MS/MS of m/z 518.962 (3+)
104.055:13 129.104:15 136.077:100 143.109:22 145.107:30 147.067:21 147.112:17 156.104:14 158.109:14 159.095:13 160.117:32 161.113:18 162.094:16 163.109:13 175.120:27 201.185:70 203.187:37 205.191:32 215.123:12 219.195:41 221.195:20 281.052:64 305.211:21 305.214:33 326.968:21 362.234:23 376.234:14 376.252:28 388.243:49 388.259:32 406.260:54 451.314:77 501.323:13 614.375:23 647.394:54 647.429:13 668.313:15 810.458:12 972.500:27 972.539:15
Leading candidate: (itraq8)-TIQYMYK(itraq8)
Est. probability: 0.98
Also possible: n/a
Formula: C58[13C]14H115N15[15N]2O18S | Calculated mass: 1553.8737 Da | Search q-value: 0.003 | Source protein: Legumain (LGMN, A0ABI7XKC3) | Protein positions: 169-175
Assignments: [(451.314, "y1"), (614.375, "y2"), (406.260, "b1"), (647.394, "b3"), (810.458, "b4"), (305.211, "cleaved tag")]

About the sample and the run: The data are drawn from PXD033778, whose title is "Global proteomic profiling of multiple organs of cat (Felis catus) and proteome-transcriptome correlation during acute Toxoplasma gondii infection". This sample is of Felis catus origin. Sample details: time: 7 days post-infection. Proteins were cut into peptides with trypsin. Acquired on TripleTOF 5600.